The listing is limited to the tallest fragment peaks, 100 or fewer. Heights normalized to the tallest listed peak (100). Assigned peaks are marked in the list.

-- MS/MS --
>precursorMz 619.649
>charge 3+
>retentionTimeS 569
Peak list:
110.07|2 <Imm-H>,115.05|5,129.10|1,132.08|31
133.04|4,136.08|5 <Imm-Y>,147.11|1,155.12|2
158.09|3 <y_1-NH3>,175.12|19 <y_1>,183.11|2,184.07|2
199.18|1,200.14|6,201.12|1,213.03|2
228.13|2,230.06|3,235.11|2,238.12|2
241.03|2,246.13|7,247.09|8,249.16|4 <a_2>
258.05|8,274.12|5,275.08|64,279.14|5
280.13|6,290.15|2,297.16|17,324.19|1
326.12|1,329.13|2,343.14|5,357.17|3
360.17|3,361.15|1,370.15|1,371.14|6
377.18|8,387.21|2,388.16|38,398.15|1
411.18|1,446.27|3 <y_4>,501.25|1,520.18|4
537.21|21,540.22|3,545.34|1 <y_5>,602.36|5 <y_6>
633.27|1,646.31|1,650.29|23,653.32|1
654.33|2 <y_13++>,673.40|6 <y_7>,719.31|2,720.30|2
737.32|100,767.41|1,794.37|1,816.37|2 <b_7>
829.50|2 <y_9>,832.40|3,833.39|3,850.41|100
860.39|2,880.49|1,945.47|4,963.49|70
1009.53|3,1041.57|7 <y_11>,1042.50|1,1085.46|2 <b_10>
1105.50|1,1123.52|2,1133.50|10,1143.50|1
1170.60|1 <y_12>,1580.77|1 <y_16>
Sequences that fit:
1) LYAAMHEPDGVAGVSAIR, probability 90%
Modifications: none
Elemental formula: C81H129N23O25S
Theoretical neutral mass: 1855.9251 Da
Cleavages seen: 11 of 17

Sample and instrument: The digesting enzyme was trypsin. The mass spectrometer used for acquisition was Orbitrap Fusion Lumos.